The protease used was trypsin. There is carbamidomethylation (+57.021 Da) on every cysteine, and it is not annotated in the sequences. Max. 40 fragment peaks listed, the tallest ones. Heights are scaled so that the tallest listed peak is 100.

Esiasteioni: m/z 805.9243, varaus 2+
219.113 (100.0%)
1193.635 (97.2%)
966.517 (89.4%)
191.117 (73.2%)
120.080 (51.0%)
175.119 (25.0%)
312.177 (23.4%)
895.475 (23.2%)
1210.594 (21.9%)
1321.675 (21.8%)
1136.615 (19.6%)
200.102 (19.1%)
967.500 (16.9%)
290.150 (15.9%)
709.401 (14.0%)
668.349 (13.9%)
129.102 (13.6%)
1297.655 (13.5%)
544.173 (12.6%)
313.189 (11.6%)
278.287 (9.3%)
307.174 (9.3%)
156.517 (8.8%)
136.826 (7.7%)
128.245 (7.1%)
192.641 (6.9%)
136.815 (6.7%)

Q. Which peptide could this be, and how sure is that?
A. AFAQGGLANLEQVHR
Assignment confidence: 0.99

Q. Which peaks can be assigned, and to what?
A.
imm(F)	120.080
y1	175.119
a2	191.117
int(AQ)	200.102
b2	219.113
b3	290.150
y2	312.177
y5	668.349
y7	895.475
y8	966.517
y10	1136.615
y11	1193.635

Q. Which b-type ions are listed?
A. b2 and b3.

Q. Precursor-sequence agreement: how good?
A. The calculated m/z is 805.9235, so the error is +1.0 ppm.